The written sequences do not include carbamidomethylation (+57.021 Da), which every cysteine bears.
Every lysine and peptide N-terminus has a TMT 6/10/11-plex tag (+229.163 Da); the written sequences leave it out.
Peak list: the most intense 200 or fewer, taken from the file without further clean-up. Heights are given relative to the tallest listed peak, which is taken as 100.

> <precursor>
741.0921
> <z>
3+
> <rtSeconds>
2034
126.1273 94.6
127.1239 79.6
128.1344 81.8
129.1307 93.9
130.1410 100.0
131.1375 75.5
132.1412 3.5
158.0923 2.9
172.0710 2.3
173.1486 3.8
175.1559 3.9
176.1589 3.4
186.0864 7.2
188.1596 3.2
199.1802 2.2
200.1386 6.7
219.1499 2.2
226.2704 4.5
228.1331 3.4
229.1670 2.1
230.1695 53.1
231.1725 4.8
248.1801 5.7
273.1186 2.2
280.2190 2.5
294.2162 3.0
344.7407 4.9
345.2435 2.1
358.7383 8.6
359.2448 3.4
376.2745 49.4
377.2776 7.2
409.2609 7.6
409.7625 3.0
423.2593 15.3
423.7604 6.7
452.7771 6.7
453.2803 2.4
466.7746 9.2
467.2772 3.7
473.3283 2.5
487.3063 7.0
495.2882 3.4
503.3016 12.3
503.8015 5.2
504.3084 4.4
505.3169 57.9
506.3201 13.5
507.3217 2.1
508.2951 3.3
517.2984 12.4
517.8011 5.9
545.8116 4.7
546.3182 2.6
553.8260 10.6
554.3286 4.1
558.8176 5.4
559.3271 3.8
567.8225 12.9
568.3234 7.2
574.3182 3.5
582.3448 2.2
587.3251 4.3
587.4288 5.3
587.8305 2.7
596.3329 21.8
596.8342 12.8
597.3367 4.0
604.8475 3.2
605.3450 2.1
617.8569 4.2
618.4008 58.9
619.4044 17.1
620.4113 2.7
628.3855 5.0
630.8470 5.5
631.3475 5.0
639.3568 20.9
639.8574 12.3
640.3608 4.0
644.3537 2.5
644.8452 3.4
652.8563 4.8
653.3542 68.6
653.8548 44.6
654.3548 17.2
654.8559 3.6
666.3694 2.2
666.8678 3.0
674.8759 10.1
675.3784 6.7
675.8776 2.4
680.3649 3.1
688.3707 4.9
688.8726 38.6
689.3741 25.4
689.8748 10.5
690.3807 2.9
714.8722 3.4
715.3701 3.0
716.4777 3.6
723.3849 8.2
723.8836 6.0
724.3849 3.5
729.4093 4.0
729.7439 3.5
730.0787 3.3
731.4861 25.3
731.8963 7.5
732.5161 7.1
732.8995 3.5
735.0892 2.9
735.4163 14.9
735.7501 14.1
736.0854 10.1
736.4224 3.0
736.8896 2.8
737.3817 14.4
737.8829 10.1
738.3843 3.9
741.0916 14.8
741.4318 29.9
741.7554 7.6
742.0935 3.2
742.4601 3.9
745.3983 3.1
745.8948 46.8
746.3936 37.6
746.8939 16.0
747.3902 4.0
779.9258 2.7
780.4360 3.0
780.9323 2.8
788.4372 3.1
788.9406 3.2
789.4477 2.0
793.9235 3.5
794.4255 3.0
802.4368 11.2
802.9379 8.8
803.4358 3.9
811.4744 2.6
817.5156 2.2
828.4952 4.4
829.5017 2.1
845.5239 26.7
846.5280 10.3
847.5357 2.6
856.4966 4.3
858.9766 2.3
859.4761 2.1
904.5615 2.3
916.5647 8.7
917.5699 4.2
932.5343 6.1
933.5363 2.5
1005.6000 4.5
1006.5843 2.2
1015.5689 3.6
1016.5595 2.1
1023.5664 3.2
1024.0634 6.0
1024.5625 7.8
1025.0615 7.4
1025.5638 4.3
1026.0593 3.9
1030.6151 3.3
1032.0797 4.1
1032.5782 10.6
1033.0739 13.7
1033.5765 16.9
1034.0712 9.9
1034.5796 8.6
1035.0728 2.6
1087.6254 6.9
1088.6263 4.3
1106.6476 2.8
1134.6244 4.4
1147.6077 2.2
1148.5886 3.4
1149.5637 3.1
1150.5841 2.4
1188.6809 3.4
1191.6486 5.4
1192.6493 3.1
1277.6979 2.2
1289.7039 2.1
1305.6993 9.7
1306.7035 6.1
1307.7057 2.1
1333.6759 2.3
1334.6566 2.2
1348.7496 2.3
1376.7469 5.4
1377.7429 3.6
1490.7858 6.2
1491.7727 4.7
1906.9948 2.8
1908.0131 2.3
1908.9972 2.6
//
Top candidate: KEESTTGNANLLEK, secure, 99%
Modified residues: only the fixed ones
Elemental formula: C87[13C]12H168N21[15N]3O32
Monoisotopic mass: 2220.2570 Da
Explained intensity: 76%
Bond coverage: 13 of 13
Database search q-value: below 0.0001
Species: Homo sapiens
Peak identities:
126.13  tag reporter
127.12  tag reporter
128.13  tag reporter
129.13  tag reporter
130.14  tag reporter
131.14  tag reporter
132.14  tag reporter isotope
158.09  internal NA-CO
172.07  internal GN
186.09  internal NA
200.14  internal NL-CO
228.13  internal NL
230.17  cleaved tag
231.17  cleaved tag isotope
273.12  internal TGN
294.22  b1++
358.74  b2++
359.24  y1-NH3+
376.27  y1+
377.28  y1+ isotope
423.26  b3++
423.76  b3++ isotope
466.77  b4++
467.28  b4++ isotope
487.31  y2-H2O+
505.32  y2+
506.32  y2+ isotope
507.32  y2+ 2nd isotope
508.30  b5-H2O++
517.30  b5++
517.80  b5++ isotope
558.82  b6-H2O++
567.82  b6++
568.32  b6++ isotope
587.33  b7-H2O++
587.43  b1+
587.83  b7-H2O++ isotope
596.33  b7++
596.83  b7++ isotope
597.34  b7++ 2nd isotope
618.40  y3+
619.40  y3+ isotope
620.41  y3+ 2nd isotope
644.35  b8-H2O++
644.85  b8-NH3++
653.35  b8++
653.85  b8++ isotope
654.35  b8++ 2nd isotope
654.86  b8++ 3rd isotope
680.36  b9-NH3++
688.87  b9++
689.37  b9++ isotope
689.87  b9++ 2nd isotope
690.38  b9++ 3rd isotope
731.49  y4+
735.09  precursor-H2O+++
735.42  precursor-NH3+++
735.75  precursor-NH3+++ isotope
736.09  precursor-NH3+++ 2nd isotope
736.42  precursor-NH3+++ 3rd isotope
736.89  b10-H2O++
737.38  b10-NH3++
737.88  b10-NH3++ isotope
738.38  b10-NH3++ 2nd isotope
741.09  precursor+++
741.43  precursor+++ isotope
745.89  b10++
746.39  b10++ isotope
746.89  b10++ 2nd isotope
747.39  b10++ 3rd isotope
793.92  b11-NH3++
794.43  b11-NH3++ isotope
802.44  b11++
802.94  b11++ isotope
803.44  b11++ 2nd isotope
817.52  a3+
858.98  b12++
859.48  b12++ isotope
916.56  y6+
917.57  y6+ isotope
932.53  b4+
933.54  b4+ isotope
1015.57  b5-H2O+
1016.56  b5-NH3+
1030.62  y7+
1087.63  y8+
1088.63  y8+ isotope
1188.68  y9+
1191.65  b7+
1192.65  b7+ isotope
1305.70  b8+
1306.70  b8+ isotope
1307.71  b8+ 2nd isotope
1348.75  a9+
1376.75  b9+
1377.74  b9+ isotope
1490.79  b10+

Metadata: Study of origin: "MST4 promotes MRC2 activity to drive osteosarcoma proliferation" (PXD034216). The origin of the sample is Homo sapiens. Digestion of the proteins employed trypsin. Spectra were recorded on Orbitrap Fusion using HCD fragmentation.